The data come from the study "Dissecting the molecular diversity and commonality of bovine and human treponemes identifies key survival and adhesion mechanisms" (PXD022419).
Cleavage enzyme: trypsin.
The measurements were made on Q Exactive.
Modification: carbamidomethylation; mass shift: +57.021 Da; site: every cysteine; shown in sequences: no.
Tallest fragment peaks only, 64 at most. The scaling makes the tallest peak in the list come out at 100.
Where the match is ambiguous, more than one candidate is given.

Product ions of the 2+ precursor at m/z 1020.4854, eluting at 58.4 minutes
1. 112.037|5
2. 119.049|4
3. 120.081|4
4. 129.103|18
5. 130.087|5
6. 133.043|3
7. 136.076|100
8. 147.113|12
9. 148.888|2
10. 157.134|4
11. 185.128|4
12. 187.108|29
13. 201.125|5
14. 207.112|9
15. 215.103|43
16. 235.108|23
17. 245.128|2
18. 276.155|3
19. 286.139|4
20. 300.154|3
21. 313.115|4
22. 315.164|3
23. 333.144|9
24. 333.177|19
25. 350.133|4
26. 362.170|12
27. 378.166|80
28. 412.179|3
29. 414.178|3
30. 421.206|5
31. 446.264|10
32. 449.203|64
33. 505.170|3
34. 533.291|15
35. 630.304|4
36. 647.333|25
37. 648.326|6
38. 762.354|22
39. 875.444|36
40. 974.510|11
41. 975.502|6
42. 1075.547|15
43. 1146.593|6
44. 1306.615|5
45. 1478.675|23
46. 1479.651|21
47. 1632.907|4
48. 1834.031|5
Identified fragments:
m/z 147.11: y1 +K
m/z 276.16: y2 +E
m/z 333.18: y3 +G
m/z 446.26: y4 +I
m/z 533.29: y5 +S
m/z 647.33: y6 +N
m/z 762.35: y7 +D
m/z 875.44: y8 +L
m/z 974.51: y9 +V
m/z 1075.55: y10 +T
m/z 1146.59: y11 +A
m/z 1306.62: y12 +C
m/z 1478.68: y14 +GD
m/z 215.10: b2 +DV
m/z 378.17: b3 +Y
m/z 449.20: b4 +A
m/z 129.10: y1-H2O
m/z 130.09: y1-NH3
m/z 315.16: y3-H2O
m/z 630.30: y6-NH3
m/z 187.11: a2
m/z 421.21: a4
m/z 157.13: int(AI-CO)
m/z 185.13: int(AI)
m/z 201.13: int(TV)
m/z 207.11: int(YA-CO)
m/z 235.11: int(YA)
m/z 286.14: int(IGD)
m/z 300.15: int(IGE)
m/z 133.04: C(cam) immonium
m/z 136.08: Y immonium
What it could be:
- DVYAIGDCATVLDNSIGEK (prob. 0.99)
Mods: only the fixed ones; Molecular formula: C86H138N22O33S; Theoretical neutral mass: 2038.9517 Da; Mass error: +2.2 ppm; Bonds covered: 16 of 18; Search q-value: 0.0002; Measured neutral mass: 2038.956 Da; Residues the ladder does not order: D1-V2, G6-D7